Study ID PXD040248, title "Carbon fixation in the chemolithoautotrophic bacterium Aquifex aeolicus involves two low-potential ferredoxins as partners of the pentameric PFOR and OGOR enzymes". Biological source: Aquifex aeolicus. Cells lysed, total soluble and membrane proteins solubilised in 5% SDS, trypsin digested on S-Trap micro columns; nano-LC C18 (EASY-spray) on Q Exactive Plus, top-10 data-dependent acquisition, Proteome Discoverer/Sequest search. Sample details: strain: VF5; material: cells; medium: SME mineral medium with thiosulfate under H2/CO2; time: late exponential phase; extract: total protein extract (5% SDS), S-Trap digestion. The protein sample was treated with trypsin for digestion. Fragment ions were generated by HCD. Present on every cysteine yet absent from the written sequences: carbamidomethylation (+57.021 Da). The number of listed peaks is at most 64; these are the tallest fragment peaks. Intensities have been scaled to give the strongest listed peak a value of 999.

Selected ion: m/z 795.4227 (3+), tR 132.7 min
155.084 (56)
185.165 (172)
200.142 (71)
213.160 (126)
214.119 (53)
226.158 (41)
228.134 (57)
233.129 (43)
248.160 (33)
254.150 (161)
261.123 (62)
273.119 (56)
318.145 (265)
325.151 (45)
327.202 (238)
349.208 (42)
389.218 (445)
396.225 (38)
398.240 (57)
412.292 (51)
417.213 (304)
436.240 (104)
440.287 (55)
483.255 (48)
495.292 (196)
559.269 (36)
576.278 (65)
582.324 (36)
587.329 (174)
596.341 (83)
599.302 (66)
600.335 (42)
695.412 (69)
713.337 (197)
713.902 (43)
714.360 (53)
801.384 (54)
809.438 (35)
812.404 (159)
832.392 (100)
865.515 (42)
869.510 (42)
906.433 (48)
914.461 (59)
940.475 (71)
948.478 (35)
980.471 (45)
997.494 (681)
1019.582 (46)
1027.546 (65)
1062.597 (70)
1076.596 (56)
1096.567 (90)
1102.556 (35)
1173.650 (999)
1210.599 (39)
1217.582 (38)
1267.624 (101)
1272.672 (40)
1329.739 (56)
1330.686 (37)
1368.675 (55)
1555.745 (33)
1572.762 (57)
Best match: IVNISSVVGFTGNVGQVNYSTTK
Certainty: 99%
Calculated mass: 2383.2383 Da
Mass error: +3.3 ppm
Explained intensity: 39%
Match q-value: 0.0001
Protein: 3-oxoacyl-[acyl-carrier-protein] reductase FabG (fabG, O67610)
Protein's organism: Aquifex aeolicus
Residues whose order the peaks leave open: I1-V2, S5-V8, T22-K23
Ion assignments:
155.084 (56) = unknown
185.165 (172) = a2
200.142 (71) = unknown
213.160 (126) = b2
214.119 (53) = unknown
226.158 (41) = unknown
228.134 (57) = unknown
233.129 (43) = unknown
248.160 (33) = y2
254.150 (161) = unknown
261.123 (62) = unknown
273.119 (56) = internal TGN
318.145 (265) = unknown
325.151 (45) = unknown
327.202 (238) = b3
349.208 (42) = y3
389.218 (445) = unknown
396.225 (38) = unknown
398.240 (57) = unknown
412.292 (51) = a4
417.213 (304) = unknown
436.240 (104) = y4
440.287 (55) = b4
483.255 (48) = unknown
495.292 (196) = unknown
559.269 (36) = unknown
576.278 (65) = unknown
582.324 (36) = unknown
587.329 (174) = unknown
596.341 (83) = b6-H2O
599.302 (66) = y5
600.335 (42) = unknown
695.412 (69) = b7-H2O
713.337 (197) = y6
713.902 (43) = unknown
714.360 (53) = unknown
801.384 (54) = unknown
809.438 (35) = unknown
812.404 (159) = y7
832.392 (100) = unknown
865.515 (42) = unknown
869.510 (42) = b9
906.433 (48) = unknown
914.461 (59) = unknown
940.475 (71) = y8
948.478 (35) = unknown
980.471 (45) = y9-NH3
997.494 (681) = y9
1019.582 (46) = unknown
1027.546 (65) = unknown
1062.597 (70) = unknown
1076.596 (56) = unknown
1096.567 (90) = y10
1102.556 (35) = unknown
1173.650 (999) = unknown
1210.599 (39) = y11
1217.582 (38) = unknown
1267.624 (101) = y12
1272.672 (40) = unknown
1329.739 (56) = unknown
1330.686 (37) = unknown
1368.675 (55) = y13
1555.745 (33) = y15-NH3
1572.762 (57) = y15